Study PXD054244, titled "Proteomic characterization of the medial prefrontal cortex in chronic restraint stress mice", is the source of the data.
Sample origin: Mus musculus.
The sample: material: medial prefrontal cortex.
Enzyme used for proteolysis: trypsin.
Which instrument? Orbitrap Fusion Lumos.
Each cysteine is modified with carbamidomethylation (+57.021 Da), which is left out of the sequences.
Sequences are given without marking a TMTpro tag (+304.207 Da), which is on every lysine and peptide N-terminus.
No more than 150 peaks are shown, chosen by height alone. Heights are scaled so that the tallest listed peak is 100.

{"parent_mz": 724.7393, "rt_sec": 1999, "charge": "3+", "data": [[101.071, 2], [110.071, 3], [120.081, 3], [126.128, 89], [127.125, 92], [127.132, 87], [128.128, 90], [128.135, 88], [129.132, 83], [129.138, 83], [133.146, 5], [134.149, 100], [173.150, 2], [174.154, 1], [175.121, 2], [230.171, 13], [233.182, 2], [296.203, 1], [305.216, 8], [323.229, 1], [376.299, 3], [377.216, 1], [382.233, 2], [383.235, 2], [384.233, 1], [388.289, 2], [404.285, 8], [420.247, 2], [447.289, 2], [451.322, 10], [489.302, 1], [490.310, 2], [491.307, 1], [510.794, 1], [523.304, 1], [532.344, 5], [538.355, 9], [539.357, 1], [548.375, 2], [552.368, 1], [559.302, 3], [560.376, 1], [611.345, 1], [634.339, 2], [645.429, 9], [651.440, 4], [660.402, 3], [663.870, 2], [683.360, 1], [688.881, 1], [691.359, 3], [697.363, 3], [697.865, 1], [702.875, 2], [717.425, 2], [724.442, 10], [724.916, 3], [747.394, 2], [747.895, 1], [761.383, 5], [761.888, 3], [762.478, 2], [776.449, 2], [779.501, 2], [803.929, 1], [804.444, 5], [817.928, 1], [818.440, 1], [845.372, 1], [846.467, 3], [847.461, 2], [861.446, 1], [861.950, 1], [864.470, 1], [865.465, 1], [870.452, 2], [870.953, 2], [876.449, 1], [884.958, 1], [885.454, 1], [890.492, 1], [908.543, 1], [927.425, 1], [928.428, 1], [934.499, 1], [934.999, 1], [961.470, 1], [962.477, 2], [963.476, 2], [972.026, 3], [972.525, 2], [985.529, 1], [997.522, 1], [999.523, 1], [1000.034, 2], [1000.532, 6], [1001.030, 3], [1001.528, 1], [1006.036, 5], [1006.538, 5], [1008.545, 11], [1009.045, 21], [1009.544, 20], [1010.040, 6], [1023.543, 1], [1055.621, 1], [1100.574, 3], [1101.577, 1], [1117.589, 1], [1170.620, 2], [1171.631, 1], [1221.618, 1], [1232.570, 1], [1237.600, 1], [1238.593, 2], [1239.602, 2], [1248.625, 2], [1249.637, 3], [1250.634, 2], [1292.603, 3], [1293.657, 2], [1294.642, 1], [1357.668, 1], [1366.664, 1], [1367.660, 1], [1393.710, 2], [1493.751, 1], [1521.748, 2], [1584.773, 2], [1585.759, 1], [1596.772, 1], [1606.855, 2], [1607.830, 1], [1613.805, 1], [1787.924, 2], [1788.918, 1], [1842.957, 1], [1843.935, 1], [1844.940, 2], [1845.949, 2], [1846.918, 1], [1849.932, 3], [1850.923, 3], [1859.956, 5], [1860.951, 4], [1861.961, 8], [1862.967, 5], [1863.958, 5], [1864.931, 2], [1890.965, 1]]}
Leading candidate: VQQGERDFEQISK
ID confidence: very high
Calculated monoisotopic mass: 2171.1832 Da | From protein: Sorting nexin-2 (Snx2, Q9CWK8) | Position in protein: 457-469 | Species: Mus musculus | Neutral mass: 2171.196 Da | Order not shown by the fragments: R6-D7
Peak assignments: Imm-Q (101.07); Imm-F (120.08); reporter (126.13); reporter (127.13); reporter (127.13); reporter (128.13); reporter (128.14); reporter (129.13); reporter (129.14); reporter (133.15); reporter (134.15); cleaved tag (305.22); b1 (404.29); y1 (451.32); b2 (532.34); y2 (538.36); y2 13C (539.36); b7^2 (559.30); y3 (651.44); b3 (660.40); y8^2 (663.87); b9^2 (697.36); b9^2 13C (697.87); b4 (717.43); b10^2 (761.38); b10^2 13C (761.89); y4-NH3 (762.48); y4 (779.50); b11^2 (817.93); b5 (846.47); b12^2 (861.45); b12^2 13C (861.95); y12-NH3^2 (876.45); y12^2 (884.96); y12^2 13C (885.45); y5 (908.54); y6 (1055.62); b7-NH3 (1100.57); b7-NH3 13C (1101.58); b7 (1117.59); b9 (1393.71)